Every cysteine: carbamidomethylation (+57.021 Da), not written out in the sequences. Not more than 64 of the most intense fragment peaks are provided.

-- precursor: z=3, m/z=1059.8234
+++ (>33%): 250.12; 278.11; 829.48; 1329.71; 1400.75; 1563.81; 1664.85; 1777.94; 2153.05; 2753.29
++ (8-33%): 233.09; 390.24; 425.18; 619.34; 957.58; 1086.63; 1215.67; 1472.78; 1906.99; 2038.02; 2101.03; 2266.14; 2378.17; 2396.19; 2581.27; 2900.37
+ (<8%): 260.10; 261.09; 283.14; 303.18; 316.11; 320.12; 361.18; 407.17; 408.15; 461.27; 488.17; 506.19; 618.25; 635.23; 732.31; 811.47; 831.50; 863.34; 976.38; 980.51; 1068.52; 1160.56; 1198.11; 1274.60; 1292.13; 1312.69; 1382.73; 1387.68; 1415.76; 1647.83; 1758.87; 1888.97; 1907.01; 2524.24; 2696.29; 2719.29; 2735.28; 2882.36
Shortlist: {"NYFGDGEELDMELTYANEEKPLGTAGSVK": "near certain"}
Calculated monoisotopic mass: 3176.4496 Da | Error: -0.4 ppm | Explained intensity: 84% | Cleavages seen: 21 of 28 | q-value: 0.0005 | Source protein: D-glycero-alpha-D-manno-heptose 1-phosphate guanylyltransferase (hddC2, A0ABY3ZGF4) | Precursor neutral mass: 3176.448 Da
Peaks accounted for: 250.12 [a2+]; 829.48 [y9+]; 1664.85 [y16+]; 1400.75 [y14+]; 2153.05 [y20+]; 1563.81 [y15+]; 2753.29 [y26+]; 278.11 [b2+]; 1329.71 [y13+]; 1777.94 [y17+]; 425.18 [b3+]; 2900.37 [y27+]; 2266.14 [y21+]; 2038.02 [y19+]; 957.58 [y10+]; 619.34 [y7+]; 1086.63 [y11+]; 2581.27 [y24+]; 1906.99 [y18+]; 1215.67 [y12+]; 390.24 [y4+]; 2378.17 [y22-NH3+]; 2735.28 [y26-H2O+]; 320.12 [FGD internal]; 261.09 [b2-NH3+]; 260.10 [b2-H2O+]; 811.47 [y9-H2O+]; 461.27 [y5+]; 408.15 [b3-NH3+]; 2696.29 [y25+]; 1382.73 [y14-H2O+]; 2882.36 [y27-H2O+]; 1888.97 [y18-H2O+]; 2524.24 [y23+]; 1647.83 [y16-NH3+]; 1068.52 [y20-NH3++]; 407.17 [b3-H2O+]; 316.11 [GEE internal]; 1312.69 [y13-NH3+]

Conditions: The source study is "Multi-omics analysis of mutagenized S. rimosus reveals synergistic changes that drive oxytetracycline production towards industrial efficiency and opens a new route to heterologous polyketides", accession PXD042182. The sample comes from Streptomyces rimosus subsp. rimosus. For digestion, trypsin was used. The spectra were recorded on Q Exactive HF. These are deconvoluted peaks, so an ion of higher charge, the precursor included, can appear at its 1+ m/z.